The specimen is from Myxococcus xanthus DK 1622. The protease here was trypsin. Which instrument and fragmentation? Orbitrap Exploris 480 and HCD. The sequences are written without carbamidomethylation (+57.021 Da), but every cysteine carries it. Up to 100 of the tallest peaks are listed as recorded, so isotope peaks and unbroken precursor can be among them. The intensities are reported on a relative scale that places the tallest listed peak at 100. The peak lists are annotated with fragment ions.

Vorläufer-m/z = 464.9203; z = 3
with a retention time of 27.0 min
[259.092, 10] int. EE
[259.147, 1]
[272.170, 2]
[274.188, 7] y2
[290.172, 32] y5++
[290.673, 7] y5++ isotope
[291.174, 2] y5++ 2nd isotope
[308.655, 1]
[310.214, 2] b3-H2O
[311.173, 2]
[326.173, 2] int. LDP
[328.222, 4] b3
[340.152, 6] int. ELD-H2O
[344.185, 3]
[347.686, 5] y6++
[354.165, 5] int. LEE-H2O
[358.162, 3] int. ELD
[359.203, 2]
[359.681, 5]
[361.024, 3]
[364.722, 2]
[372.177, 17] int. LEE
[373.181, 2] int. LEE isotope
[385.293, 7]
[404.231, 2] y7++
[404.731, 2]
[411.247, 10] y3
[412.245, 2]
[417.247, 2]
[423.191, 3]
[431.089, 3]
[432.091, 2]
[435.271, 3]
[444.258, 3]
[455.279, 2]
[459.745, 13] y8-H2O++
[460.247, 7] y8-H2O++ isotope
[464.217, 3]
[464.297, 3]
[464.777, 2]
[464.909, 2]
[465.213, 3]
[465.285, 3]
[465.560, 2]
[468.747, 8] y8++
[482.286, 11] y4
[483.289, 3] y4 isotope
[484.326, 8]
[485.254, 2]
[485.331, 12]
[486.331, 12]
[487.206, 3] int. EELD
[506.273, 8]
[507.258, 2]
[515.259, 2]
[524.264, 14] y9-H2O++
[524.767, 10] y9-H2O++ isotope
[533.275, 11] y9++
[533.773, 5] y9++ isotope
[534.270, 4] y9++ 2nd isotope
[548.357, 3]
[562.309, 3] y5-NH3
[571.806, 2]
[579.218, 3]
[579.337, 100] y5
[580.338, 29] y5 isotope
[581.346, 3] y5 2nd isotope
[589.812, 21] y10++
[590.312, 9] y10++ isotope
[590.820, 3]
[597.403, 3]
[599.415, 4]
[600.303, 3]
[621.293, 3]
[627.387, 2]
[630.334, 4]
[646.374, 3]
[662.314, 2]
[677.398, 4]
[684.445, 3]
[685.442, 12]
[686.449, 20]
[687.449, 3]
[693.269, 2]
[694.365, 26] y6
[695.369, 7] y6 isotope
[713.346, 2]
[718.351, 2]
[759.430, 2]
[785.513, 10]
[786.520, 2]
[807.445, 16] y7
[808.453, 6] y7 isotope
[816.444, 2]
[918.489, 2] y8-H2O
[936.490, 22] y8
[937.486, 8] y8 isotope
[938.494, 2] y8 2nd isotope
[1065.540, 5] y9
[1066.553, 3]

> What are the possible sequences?
#1 TLLEELDPAHVR: 99%
Likely co-fragmented peptide: ALHLLEPDFSPR/3 at m/z 465.59, with 272.17 y2 | 359.20 y3 | 435.27 b4 | 506.27 y4 | 548.36 b5 | 677.40 b6 | 718.35 y6